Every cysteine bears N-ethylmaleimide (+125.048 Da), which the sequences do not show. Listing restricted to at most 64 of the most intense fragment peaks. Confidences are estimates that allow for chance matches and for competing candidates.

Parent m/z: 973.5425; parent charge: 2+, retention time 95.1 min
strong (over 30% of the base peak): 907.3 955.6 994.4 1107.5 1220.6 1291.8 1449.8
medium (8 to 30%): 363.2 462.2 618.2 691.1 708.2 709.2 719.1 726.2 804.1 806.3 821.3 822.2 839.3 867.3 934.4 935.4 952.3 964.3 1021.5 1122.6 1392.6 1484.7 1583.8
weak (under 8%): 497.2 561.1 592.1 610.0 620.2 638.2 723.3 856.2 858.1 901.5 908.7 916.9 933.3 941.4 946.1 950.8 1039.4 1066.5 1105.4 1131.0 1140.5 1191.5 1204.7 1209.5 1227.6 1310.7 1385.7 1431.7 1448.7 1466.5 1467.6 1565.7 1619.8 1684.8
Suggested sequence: VLNGLGTAIISTSTGVVTDK
Conf.: 99%
Calculated mass: 1945.0732 Da | Precursor mass error: -1.4 ppm | Bonds covered: 16 of 19 | Residues whose order the peaks leave open: V1-L2, G4-L5, D19-K20
What each peak is:
* 994.4 = y(10)
* 1107.5 = y(11)
* 1220.6 = y(12)
* 907.3 = y(9)
* 1449.8 = y(15)
* 1291.8 = y(13)
* 952.3 = b(10)
* 806.3 = y(8)
* 462.2 = y(4)
* 1583.8 = b(17)
* 821.3 = b(9)-H2O
* 839.3 = b(9)
* 934.4 = b(10)-H2O
* 618.2 = y(6)
* 1484.7 = b(16)
* 719.1 = y(7)
* 363.2 = y(3)
* 708.2 = b(8)-H2O
* 1392.6 = y(14)
* 1122.6 = b(12)-H2O
* 726.2 = b(8)
* 1021.5 = b(11)-H2O
* 964.3 = prec-H2O^2
* 867.3 = y(18)^2
* 1310.7 = b(14)-H2O
* 1039.4 = b(11)
* 497.2 = b(5)
* 1209.5 = b(13)-H2O
* 638.2 = b(7)-NH3
* 1565.7 = b(17)-H2O
* 1385.7 = b(15)
* 561.1 = y(5)
* 1140.5 = b(12)
* 1227.6 = b(13)
* 1431.7 = y(15)-H2O
* 1684.8 = b(18)
* 1619.8 = y(17)

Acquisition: Proteolysis was carried out with trypsin. MS instrument: Orbitrap Fusion Lumos | fragmentation: CID. Low-resolution MS/MS; allow 0.5 m/z on fragment masses.